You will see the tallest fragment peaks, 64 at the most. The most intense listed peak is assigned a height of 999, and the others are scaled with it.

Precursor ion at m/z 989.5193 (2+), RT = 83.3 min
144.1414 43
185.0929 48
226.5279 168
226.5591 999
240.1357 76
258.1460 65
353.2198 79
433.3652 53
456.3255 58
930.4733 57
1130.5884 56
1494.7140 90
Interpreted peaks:
- 1494.7140: y14
- 353.2198: b4-H2O
- 240.1357: b3-H2O
- 258.1460: b3
- 930.4733: y9
- 1130.5884: y11
Proposed sequence: LGSILGFC[Carbamidomethyl]TVEQGVAVAEK
Conf.: 60%
Measured neutral mass: 1977.024 Da

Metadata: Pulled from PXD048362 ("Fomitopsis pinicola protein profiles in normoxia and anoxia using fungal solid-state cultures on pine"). Sample organism: Fomitopsis pinicola. Proteins were cut into peptides with trypsin. Instrument | Orbitrap Exploris 480.